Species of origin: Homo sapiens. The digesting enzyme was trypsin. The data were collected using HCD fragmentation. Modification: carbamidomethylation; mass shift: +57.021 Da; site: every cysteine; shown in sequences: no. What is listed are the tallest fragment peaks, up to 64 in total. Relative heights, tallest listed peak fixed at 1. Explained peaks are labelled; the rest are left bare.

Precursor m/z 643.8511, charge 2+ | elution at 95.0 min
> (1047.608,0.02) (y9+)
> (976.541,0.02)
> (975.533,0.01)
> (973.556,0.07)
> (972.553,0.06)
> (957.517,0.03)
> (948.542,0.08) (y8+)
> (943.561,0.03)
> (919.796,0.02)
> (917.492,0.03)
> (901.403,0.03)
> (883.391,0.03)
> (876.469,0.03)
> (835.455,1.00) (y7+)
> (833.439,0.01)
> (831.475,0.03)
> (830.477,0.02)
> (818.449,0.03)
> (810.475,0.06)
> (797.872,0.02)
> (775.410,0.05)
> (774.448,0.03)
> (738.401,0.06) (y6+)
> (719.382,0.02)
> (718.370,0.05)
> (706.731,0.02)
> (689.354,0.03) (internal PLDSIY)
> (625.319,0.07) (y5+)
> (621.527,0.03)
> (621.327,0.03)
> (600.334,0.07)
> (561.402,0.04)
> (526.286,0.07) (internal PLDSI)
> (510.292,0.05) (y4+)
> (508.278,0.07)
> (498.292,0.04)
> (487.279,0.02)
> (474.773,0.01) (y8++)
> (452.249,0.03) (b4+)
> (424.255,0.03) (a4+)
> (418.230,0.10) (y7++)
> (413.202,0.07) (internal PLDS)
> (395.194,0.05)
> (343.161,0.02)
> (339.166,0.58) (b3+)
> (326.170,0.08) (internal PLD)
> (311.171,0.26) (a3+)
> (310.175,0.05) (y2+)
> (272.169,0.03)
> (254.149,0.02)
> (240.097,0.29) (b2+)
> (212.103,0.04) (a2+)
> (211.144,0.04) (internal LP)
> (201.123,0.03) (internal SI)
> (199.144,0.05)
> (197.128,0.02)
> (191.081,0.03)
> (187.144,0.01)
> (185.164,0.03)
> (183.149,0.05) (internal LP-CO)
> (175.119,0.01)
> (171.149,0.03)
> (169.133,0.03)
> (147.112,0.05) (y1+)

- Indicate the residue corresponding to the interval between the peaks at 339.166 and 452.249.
  The gap comes to 113.083. The residue that fits is leucine or isoleucine (L/I), residue mass 113.084.

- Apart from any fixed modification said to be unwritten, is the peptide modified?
  Yes. Reportable: cyclisation to pyroglutamate on the N-terminus.

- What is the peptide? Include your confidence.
  (-17.03)-QQVLPLDSIYK [0.99]

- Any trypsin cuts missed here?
  No.

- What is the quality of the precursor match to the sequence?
  The error is -3.2 ppm, given a calculated m/z of 643.8532.

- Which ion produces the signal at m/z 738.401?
  m/z 738.401 is due to y6+, that is, the last 6 residues (LDSIYK), charge 1+.